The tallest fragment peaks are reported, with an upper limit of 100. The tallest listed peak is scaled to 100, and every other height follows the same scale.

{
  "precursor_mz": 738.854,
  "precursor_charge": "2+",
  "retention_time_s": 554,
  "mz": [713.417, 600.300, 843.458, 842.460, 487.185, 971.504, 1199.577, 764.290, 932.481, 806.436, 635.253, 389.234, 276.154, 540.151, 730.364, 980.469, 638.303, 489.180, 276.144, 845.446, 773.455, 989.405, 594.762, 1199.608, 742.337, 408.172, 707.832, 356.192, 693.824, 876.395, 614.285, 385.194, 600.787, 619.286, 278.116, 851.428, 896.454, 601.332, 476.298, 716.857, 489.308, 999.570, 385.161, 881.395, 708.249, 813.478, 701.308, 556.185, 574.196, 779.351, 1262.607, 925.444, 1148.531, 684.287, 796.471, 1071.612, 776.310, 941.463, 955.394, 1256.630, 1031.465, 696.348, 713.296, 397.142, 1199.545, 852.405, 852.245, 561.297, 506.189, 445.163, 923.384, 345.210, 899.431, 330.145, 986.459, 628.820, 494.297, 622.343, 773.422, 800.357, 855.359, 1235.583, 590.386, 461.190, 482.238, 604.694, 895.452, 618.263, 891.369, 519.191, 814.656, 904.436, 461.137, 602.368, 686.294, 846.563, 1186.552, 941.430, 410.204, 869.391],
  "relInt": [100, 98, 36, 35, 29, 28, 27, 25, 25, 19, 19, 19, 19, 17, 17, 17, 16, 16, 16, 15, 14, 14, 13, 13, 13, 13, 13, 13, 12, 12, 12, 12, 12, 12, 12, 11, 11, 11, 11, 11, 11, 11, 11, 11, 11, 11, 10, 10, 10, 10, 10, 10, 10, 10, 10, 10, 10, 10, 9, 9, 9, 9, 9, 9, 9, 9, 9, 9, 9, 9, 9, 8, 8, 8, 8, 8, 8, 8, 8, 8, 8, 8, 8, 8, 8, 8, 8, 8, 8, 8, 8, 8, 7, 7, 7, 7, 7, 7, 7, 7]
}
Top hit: [Carbamidomethyl]-YGPMEEPQVIEK - strong
Formula: C65H101N15O22S
Share of listed intensity explained: 34%
Bond coverage: 8 of 11
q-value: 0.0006
Taxon: Mus musculus
Neutral mass: 1475.693 Da
Residues the ladder does not order: P3-M4, P7-Q8, E11-K12
Fragment assignments: 276.154 y2 | 389.234 y3 | 713.417 y6 | 842.460 y7 | 971.504 y8 | 1199.608 y10 | 600.300 y10^2 | 1256.630 y11 | 628.820 y11^2 | 278.116 b2 | 635.253 b5 | 764.290 b6 | 989.405 b8 | 487.185 int(PMEE) | 843.458 y7+i

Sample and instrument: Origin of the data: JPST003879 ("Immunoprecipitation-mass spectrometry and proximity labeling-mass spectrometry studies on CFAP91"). Species: Mus musculus. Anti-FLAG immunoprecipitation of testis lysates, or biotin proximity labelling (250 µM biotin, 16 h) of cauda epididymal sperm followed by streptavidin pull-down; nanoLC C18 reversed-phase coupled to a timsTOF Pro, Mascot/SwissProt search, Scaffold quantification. Sample conditions: method: nanoLC-MS/MS, timsTOF Pro. The proteins had been digested by trypsin.